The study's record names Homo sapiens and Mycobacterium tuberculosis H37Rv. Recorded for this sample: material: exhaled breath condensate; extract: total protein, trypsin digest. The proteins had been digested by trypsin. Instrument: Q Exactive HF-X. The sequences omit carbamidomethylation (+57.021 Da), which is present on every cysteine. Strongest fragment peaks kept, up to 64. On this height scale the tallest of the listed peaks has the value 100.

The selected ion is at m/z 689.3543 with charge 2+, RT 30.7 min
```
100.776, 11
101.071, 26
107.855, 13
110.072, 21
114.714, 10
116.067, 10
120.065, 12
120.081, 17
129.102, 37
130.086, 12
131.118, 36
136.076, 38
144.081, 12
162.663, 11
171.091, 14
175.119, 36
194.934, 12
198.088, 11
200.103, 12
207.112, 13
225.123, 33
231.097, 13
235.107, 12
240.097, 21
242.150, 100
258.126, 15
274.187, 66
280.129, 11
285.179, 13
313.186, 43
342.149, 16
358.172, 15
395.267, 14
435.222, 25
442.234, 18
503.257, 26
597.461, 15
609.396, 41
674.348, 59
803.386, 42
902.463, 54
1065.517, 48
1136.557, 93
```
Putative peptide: LQAYVEPSTDVR - 99%
Modified residues: none | Calculated mass: 1376.6936 Da | Mass error: +0.3 ppm | Explained intensity: 58% | Cleavages seen: 7 of 11 | Taxon: Mycobacterium tuberculosis
Annotation: b2 = 242.150, y10 = 1136.557, y2 = 274.187, y6 = 674.348, y8 = 902.463, y9 = 1065.517, b3 = 313.186, y7 = 803.386, Y immonium = 136.076, y1 = 175.119, b2-NH3 = 225.123, Q immonium = 101.071, int AY-CO = 207.112, int AY = 235.107, int QA = 200.103